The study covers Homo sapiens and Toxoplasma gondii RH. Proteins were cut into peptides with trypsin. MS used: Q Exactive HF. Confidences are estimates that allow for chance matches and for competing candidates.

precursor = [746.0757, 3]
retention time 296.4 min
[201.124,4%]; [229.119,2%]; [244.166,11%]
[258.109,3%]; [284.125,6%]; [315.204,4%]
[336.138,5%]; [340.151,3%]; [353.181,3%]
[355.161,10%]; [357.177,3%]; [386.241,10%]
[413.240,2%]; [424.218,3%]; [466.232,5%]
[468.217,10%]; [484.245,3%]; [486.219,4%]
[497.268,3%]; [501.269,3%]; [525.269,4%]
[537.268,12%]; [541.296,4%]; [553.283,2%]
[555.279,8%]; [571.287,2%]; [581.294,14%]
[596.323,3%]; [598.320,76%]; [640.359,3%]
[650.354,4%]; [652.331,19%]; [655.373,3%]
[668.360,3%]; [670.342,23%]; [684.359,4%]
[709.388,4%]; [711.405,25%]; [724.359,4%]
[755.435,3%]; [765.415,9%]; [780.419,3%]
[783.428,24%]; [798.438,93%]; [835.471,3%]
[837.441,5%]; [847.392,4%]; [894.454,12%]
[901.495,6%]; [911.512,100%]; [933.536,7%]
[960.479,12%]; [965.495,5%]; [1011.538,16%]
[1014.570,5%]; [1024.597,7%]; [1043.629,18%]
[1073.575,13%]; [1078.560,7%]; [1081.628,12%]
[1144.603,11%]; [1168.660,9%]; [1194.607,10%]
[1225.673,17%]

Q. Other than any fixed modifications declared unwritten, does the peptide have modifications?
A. Negative.

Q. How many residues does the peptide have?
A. Its length is 22 residues.

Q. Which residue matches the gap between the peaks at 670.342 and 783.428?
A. Difference 113.086, in line with leucine or isoleucine (L/I) (residue mass 113.084).

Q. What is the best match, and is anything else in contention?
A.
1. EVEQLALEVGSGILSLPDAAPK (confident)

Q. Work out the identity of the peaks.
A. a2 = 201.124, b2 = 229.119, y2 = 244.166, EQ internal = 258.109, PDA internal = 284.125, y3 = 315.204, b3-18 = 340.151, PDAA internal = 355.161, VEQ internal = 357.177, y4 = 386.241, ALEV internal = 413.240, y5-17 = 484.245, b4 = 486.219, y5 = 501.269, b5-18 = 581.294, y6 = 598.320, b6-18 = 652.331, b6 = 670.342, y7 = 711.405, a7 = 755.435, b7-18 = 765.415, y8-18 = 780.419, b7 = 783.428, y8 = 798.438, b8-18 = 894.454, b9 = 1011.538, y10 = 1024.597, y11 = 1081.628, y12 = 1168.660, b12-18 = 1194.607, y13 = 1225.673

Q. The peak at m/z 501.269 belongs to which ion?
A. m/z: 501.269 | Ion: y5 | Description: the last 5 residues (DAAPK), charge 1+

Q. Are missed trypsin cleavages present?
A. The peptide contains none.

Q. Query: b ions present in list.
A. b2, b4, b6, b7 and b9.